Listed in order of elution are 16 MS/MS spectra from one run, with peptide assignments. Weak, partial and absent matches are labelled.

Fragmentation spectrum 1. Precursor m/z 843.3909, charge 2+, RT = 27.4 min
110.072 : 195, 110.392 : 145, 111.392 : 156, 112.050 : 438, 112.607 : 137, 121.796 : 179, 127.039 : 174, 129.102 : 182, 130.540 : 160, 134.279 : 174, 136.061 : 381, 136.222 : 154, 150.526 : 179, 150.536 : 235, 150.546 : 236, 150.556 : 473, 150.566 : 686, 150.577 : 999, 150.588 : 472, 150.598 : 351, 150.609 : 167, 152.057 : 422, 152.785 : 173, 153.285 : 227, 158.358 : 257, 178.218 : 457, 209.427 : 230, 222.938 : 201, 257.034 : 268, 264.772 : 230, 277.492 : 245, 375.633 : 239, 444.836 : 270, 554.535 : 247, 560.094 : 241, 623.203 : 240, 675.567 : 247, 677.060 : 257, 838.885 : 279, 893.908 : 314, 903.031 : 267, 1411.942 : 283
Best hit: unknown

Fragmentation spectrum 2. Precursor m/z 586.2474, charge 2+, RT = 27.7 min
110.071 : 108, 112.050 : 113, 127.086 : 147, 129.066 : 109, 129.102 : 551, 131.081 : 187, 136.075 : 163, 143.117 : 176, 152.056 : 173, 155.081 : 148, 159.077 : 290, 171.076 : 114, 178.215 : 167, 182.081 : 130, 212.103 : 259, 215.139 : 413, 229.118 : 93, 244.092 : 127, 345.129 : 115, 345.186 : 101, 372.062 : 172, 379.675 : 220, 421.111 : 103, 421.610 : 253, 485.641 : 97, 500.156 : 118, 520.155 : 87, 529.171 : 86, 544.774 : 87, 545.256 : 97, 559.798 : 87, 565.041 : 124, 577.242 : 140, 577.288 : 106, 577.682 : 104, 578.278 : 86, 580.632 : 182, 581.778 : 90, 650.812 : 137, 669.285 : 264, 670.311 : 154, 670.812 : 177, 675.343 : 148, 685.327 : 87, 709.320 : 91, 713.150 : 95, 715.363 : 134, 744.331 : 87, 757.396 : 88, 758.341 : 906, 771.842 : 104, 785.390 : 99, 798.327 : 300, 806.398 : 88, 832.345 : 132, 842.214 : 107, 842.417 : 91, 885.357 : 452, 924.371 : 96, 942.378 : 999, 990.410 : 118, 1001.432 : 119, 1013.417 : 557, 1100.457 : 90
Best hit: ASAGSESRDEY
ID confidence: very high
Mods: none
Bonds covered: 7 of 10
Protein: Choline dehydrogenase, mitochondrial (CHDH, Q8NE62)
Stretches of unproven order: S7-E10
Explained peaks:
a2: 131.081
Imm-Y: 136.075
b2: 159.077
y1: 182.081
b3-H2O: 212.103
p-H2O 2+: 577.242
y5: 669.285
y6: 798.327
y7: 885.357
y8-H2O: 924.371
y8: 942.378
b10: 990.410
y9: 1013.417
y10: 1100.457

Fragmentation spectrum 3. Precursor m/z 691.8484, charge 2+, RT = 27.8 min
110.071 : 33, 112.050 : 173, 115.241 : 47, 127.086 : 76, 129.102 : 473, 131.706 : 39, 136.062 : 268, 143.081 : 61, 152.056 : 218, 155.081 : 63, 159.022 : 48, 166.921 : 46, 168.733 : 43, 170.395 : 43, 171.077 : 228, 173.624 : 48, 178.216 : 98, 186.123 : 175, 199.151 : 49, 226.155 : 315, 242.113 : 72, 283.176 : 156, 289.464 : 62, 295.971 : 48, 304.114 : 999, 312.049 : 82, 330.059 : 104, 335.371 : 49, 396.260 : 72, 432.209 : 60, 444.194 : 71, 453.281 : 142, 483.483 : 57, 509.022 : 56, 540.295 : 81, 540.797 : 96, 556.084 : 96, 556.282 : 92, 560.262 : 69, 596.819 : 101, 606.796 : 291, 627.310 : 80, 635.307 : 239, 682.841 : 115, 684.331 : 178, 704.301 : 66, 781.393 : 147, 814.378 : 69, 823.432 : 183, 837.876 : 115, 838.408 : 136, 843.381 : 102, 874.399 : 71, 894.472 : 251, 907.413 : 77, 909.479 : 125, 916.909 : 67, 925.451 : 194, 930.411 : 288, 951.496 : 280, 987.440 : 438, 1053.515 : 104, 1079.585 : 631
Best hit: no reliable match

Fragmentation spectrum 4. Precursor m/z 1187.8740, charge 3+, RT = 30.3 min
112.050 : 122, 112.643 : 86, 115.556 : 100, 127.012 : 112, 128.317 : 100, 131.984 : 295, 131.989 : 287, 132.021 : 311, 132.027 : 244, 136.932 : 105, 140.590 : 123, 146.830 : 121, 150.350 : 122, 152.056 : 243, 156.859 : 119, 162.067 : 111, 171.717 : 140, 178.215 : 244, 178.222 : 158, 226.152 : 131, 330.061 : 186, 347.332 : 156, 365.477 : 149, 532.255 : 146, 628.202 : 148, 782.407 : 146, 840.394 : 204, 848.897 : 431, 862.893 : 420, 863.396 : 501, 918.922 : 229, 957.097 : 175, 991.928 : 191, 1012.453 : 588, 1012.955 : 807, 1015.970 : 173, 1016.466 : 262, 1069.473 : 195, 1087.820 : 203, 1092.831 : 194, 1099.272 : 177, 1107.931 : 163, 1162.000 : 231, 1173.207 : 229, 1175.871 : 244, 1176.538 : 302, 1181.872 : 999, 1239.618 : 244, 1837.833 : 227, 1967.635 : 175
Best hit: no confident match

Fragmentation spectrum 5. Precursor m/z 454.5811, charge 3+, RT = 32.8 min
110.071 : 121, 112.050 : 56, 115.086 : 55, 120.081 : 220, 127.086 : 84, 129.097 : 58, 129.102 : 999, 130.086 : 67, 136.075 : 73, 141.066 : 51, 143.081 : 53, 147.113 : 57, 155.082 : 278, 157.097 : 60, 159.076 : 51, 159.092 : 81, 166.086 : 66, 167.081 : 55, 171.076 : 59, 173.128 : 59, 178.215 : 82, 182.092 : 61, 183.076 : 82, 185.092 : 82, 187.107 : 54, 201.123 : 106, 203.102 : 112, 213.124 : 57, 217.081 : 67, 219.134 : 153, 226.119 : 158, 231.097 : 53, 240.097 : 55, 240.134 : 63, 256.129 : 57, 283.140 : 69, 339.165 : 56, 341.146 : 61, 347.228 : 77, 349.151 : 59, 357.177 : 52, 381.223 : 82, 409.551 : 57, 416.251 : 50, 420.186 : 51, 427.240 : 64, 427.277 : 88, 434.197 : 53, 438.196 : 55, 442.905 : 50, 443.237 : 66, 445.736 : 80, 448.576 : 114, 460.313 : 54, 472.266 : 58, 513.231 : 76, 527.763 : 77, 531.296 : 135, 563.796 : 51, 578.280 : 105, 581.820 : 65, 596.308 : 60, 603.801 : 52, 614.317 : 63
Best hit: QATTENKELKTV
ID confidence: very high
Mods: none
Bonds covered: 6 of 11
Protein: Delta(3,5)-Delta(2,4)-dienoyl-CoA isomerase, mitochondrial (ECH1, Q13011)
Stretches of unproven order: Q1-A2, T4-E5, N6-E8, T11-V12
Explained peaks:
b2-H2O: 182.092
b2-NH3: 183.076
y2-H2O: 201.123
y2: 219.134
b3-H2O: 283.140
y3: 347.228
y7 2+: 416.251
p-H2O 3+: 448.576
y4: 460.313
b5-H2O: 513.231
y9 2+: 531.296
b10-NH3 2+: 563.796
y10 2+: 581.820
b11-NH3 2+: 614.317

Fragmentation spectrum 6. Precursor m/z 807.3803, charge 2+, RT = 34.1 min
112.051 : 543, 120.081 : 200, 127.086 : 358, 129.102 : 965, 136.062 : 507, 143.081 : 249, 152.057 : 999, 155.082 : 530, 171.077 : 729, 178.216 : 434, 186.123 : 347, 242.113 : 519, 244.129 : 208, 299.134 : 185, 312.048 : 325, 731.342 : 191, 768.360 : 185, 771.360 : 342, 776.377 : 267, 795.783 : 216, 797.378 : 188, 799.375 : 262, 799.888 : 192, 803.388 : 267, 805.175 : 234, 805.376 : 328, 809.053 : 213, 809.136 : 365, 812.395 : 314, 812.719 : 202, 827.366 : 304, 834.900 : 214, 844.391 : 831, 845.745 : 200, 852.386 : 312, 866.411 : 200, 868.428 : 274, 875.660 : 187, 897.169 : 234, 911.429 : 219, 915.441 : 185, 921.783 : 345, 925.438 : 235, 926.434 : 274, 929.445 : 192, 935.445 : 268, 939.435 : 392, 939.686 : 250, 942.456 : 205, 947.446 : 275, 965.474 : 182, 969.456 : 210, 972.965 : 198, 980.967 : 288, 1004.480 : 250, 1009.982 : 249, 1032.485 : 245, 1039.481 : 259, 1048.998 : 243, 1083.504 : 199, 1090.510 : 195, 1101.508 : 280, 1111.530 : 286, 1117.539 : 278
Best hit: no peptide assigned

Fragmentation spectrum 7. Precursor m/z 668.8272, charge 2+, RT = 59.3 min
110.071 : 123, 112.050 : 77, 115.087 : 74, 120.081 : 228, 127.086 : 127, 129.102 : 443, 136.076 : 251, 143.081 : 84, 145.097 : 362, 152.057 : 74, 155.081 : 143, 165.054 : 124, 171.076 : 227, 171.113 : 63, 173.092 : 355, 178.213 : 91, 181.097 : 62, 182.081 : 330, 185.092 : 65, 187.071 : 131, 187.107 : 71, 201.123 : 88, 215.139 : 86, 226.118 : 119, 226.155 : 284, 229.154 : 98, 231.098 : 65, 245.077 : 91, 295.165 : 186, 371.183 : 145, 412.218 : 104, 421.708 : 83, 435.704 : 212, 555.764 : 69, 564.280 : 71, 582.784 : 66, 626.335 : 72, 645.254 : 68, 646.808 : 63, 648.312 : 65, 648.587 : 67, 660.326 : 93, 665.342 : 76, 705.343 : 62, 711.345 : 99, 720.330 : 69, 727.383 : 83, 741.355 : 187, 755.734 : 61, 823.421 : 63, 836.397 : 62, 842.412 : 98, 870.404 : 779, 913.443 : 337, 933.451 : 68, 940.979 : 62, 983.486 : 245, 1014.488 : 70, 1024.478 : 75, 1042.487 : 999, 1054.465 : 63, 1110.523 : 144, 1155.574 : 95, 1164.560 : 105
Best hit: no reliable match

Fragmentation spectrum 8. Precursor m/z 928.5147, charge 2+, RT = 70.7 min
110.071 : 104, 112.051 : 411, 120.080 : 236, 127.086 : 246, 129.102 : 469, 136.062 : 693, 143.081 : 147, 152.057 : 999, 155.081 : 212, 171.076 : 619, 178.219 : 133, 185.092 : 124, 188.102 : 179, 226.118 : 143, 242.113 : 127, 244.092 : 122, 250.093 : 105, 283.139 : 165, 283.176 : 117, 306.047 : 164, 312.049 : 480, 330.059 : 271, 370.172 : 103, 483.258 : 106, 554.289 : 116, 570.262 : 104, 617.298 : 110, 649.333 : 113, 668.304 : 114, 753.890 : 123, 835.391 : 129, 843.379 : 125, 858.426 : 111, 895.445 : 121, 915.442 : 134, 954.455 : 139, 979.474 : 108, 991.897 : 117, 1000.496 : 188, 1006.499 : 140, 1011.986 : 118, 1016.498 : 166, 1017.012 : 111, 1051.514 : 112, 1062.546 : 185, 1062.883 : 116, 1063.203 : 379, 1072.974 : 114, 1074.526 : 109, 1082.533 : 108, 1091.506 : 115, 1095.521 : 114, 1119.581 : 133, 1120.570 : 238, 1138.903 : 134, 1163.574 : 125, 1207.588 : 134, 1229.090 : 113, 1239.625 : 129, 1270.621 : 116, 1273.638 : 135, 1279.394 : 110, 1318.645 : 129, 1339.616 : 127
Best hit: no reliable match

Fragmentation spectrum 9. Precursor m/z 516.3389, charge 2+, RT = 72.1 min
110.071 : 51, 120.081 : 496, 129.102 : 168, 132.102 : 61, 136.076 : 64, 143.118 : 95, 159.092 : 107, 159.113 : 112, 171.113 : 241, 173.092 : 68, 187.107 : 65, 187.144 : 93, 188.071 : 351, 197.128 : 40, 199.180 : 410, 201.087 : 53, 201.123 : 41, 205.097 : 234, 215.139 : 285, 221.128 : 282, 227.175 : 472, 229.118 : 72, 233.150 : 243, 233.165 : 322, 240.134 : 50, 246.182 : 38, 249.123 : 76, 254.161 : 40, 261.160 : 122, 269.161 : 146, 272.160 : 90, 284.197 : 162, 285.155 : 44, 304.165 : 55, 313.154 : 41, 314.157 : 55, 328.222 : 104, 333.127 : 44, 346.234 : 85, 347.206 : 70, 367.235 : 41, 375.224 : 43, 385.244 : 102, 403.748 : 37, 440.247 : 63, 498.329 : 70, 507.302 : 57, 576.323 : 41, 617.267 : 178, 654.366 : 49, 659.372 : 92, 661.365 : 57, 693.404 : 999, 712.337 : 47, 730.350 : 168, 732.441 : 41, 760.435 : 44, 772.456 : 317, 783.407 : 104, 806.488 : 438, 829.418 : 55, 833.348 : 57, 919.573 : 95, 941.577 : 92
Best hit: unassigned

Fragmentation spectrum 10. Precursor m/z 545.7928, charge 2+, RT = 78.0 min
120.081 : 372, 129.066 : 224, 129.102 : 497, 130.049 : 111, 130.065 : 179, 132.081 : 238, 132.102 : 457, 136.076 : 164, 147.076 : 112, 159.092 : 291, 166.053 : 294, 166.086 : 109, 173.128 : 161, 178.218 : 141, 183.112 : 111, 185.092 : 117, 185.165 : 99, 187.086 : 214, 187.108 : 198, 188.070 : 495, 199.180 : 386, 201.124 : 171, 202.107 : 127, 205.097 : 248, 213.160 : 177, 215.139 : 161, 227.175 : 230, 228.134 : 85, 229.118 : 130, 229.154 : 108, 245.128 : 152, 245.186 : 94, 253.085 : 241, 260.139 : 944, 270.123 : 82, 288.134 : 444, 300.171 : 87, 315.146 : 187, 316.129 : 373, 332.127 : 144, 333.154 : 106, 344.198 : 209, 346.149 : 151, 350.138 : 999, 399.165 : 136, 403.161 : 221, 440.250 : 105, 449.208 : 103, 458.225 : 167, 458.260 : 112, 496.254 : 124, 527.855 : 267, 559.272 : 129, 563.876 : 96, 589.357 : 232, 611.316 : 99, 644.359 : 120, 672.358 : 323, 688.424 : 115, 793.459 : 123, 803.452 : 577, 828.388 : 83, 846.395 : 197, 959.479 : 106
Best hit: TWDVKDTLL
ID confidence: high
Mods: none
Bonds covered: 5 of 8
Protein: Haloacid dehalogenase-like hydrolase domain-containing protein 3 (HDHD3, Q9BSH5)
Stretches of unproven order: T1-W2, K5-T7
Explained peaks:
y1: 132.102
Imm-W: 159.092
y2-H2O: 227.175
y2: 245.186
a2: 260.139
b2-H2O: 270.123
b2: 288.134
b3: 403.161
int. DVKD: 458.225
int. KDTL: 458.260
y5: 589.357
y6: 688.424
y7: 803.452
b7-H2O: 828.388
b7: 846.395
b8: 959.479

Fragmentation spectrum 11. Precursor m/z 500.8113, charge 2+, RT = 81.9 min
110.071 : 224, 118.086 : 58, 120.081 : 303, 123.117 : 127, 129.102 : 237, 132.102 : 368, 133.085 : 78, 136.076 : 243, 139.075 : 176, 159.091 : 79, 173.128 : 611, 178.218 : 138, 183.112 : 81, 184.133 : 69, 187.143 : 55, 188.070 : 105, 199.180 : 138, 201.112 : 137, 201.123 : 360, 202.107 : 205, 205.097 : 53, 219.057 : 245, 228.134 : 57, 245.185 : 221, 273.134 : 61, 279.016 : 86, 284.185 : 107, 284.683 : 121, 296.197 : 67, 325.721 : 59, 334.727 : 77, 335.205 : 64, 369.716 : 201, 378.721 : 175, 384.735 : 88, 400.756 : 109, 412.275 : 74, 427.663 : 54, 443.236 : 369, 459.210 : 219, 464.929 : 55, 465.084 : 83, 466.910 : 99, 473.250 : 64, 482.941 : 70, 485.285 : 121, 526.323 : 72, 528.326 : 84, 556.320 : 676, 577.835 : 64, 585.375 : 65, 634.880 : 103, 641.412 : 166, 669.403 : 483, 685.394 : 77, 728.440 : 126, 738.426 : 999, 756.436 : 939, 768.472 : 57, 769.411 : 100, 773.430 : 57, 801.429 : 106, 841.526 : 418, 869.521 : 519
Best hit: RSAQLLSLI
ID confidence: moderate
Alternative assignments: ISRQALSLL (very low)
Different peptides fit this precursor.
Explained peaks, assuming the first:
y1: 132.102
int. LS-CO: 173.128
int. LS-H2O: 183.112
int. LS: 201.123
y2: 245.185
b6 2+: 335.205
b7-H2O 2+: 369.716
b7 2+: 378.721
b4: 443.236
a5: 528.326
b5: 556.320
a6: 641.412
b6: 669.403
a7: 728.440
b7-H2O: 738.426
b7: 756.436
a8: 841.526
b8: 869.521

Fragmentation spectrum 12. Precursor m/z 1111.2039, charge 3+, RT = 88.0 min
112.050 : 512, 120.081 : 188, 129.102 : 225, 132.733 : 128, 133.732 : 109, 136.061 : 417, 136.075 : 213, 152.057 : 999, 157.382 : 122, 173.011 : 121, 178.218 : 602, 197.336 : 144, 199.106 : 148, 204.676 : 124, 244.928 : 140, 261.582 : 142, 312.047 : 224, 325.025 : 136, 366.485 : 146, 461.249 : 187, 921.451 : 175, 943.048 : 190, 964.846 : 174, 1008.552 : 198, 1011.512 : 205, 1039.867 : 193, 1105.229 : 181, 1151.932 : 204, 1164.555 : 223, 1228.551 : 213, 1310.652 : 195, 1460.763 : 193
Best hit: unidentified

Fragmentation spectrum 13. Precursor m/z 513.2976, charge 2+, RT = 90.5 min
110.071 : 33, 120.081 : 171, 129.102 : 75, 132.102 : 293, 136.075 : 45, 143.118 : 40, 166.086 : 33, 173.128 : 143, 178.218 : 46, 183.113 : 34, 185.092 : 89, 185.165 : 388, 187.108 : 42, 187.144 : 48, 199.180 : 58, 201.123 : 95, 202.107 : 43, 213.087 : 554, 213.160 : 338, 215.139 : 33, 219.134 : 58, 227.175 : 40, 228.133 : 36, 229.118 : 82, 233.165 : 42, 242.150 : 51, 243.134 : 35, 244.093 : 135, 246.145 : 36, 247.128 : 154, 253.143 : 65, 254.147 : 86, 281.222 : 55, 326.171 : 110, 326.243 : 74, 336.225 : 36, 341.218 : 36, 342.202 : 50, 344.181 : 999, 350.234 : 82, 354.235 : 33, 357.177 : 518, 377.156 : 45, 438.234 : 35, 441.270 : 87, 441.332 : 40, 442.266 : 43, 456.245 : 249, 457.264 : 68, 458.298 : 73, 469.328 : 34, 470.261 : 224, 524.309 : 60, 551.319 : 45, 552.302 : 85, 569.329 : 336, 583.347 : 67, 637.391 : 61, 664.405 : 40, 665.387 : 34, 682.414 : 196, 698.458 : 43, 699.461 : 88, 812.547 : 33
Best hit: VIIDQLPDL
ID confidence: very high
Mods: none
Bonds covered: 7 of 8
Stretches of unproven order: V1-I2
Explained peaks:
y1: 132.102
int. PD-CO: 185.092
a2: 185.165
int. II-CO: 199.180
int. PD: 213.087
b2: 213.160
int. II: 227.175
y2-H2O: 229.118
int. QL: 242.150
int. DQ: 244.093
y2: 247.128
y3-H2O: 326.171
b3: 326.243
int. IID: 342.202
y3: 344.181
int. IDQ: 357.177
b4: 441.270
y4: 457.264
int. IIDQ: 470.261
b5-H2O: 551.319
b5-NH3: 552.302
b5: 569.329
b6-H2O: 664.405
b6-NH3: 665.387
b6: 682.414

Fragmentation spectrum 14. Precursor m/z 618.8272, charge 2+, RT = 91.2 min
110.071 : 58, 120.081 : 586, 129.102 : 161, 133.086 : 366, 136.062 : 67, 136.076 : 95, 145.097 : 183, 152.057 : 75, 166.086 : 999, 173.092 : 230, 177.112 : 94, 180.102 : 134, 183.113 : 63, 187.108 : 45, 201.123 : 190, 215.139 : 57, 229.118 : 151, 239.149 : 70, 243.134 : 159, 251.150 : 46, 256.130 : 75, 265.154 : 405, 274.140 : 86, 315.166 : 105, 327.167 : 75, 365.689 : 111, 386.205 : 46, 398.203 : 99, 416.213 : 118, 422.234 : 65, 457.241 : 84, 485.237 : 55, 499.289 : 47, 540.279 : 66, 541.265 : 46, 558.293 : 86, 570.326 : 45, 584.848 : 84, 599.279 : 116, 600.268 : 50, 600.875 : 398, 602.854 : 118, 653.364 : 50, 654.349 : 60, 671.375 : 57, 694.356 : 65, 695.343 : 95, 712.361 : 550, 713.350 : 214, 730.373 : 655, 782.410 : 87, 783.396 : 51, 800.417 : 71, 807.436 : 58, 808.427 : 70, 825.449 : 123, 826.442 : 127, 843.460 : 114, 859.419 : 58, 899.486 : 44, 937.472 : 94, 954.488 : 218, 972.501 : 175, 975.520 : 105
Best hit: TATAASNLIEVF
ID confidence: very high
Mods: none
Bonds covered: 7 of 11
Protein: NADH-ubiquinone oxidoreductase 75 kDa subunit, mitochondrial (NDUFS1, P28331)
Stretches of unproven order: T1-A2, S6-L8
Explained peaks:
Imm-F: 120.081
a2: 145.097
y1: 166.086
b2: 173.092
int. EV-CO: 201.123
int. IE-CO: 215.139
int. EV: 229.118
int. IE: 243.134
b3-H2O: 256.130
y2: 265.154
b3: 274.140
int. SNL: 315.166
b4-H2O: 327.167
int. ASNL: 386.205
b5-H2O: 398.203
b5: 416.213
b6-H2O: 485.237
b7-H2O: 599.279
b7-NH3: 600.268
b8-H2O: 712.361
b8-NH3: 713.350
b8: 730.373
b9-H2O: 825.449
b9: 843.460
b10-H2O: 954.488
b10: 972.501

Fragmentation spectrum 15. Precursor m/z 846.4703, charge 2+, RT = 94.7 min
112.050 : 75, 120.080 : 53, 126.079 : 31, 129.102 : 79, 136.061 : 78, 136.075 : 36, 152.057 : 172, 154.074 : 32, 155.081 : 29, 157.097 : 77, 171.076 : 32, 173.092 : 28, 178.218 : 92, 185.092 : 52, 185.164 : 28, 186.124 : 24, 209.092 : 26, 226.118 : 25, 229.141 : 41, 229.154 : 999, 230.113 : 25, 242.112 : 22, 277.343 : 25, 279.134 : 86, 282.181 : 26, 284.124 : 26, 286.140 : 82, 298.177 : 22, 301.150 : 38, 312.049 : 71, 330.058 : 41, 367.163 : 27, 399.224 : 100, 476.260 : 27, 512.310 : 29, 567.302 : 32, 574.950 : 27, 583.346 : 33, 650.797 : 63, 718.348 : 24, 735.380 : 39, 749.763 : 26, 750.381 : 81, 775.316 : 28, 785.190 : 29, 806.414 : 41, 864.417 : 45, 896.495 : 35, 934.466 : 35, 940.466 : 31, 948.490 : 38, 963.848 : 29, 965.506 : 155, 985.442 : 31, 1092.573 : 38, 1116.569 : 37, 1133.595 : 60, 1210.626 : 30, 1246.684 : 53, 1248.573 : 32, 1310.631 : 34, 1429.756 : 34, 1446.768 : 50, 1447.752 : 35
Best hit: no confident match

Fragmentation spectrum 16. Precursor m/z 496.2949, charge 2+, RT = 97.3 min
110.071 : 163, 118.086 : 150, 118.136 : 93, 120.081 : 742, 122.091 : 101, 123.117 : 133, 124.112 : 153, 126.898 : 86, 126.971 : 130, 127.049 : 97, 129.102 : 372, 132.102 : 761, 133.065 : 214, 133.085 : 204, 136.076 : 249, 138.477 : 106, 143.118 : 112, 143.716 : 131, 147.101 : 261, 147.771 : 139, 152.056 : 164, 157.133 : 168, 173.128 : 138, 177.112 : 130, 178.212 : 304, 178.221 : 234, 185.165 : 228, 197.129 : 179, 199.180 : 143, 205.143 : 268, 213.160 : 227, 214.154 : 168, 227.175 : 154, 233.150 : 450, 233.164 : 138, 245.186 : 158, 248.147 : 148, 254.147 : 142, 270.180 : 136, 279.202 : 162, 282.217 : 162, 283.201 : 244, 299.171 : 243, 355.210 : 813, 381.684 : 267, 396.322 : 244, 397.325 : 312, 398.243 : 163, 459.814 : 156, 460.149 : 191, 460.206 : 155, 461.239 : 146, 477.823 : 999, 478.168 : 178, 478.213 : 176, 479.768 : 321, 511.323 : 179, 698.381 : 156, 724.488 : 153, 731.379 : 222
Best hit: VLQGLTFTL
ID confidence: moderate
Explained peaks:
Imm-F: 120.081
y1: 132.102
a2: 185.165
b2: 213.160
y2: 233.150
int. LQG: 299.171
b4: 398.243
b5: 511.323

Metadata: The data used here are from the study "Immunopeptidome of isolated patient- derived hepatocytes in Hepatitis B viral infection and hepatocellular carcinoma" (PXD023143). The biological material was derived from Homo sapiens. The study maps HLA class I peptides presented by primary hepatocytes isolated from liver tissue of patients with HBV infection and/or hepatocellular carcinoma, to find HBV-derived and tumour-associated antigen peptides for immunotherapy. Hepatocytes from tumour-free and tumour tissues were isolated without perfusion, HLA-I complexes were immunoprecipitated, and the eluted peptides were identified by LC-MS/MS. The peptides were analyzed without enzymatic digestion. Mass spectrometer: Orbitrap Fusion Lumos. Fragmentation method: HCD.